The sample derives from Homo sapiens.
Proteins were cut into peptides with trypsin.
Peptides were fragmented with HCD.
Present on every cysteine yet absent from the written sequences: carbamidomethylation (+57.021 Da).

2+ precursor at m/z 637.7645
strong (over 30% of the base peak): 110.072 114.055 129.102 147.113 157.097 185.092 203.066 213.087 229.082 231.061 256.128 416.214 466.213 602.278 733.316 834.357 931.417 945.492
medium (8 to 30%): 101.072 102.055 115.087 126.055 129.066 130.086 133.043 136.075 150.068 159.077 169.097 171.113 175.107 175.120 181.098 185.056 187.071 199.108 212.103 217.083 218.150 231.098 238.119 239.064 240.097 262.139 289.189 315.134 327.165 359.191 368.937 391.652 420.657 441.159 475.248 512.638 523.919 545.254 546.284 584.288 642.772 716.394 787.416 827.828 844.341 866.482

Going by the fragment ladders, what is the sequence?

Precursor at m/z 637.7645 and 2+, hence neutral mass 1273.514 Da.

Starting from water plus a proton (19.018), the y series reads from the C-terminus:
y1 147.113: +128.095 = K
y2 262.139: +115.026 = D
y3 359.191: +97.052 = P
y4 416.214: +57.023 = G
y5 545.254: +129.040 = E
y6 602.278: +57.024 = G
y7 733.316: +131.038 = M
y8 834.357: +101.041 = T
y9 931.417: +97.060 = P
How far from the last y ion to MH+? 343.10 = an unassigned stretch

The b series is read from the N-terminus and starts from a proton (1.007):
b1 114.055: +113.048 = A with the terminal +42.01
b2 229.082: +115.027 = D
b4 441.159: +212.077 = a gap (could be D + P, in either order)

The complement of y 931.417 lies 115.03 from b 229.082: D

Matched peptide: (ac)-ADDPTMGEGPDK. Calculated mass: 1273.513 Da.

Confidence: 99%
Marked peaks: [(102.055, "imm E"), (114.055, "b1"), (129.102, "y1-H2O"), (130.086, "y1-NH3"), (147.113, "y1"), (229.082, "b2"), (262.139, "y2"), (359.191, "y3"), (416.214, "y4"), (441.159, "b4"), (466.213, "y9++"), (545.254, "y5"), (602.278, "y6"), (733.316, "y7"), (834.357, "y8"), (931.417, "y9")]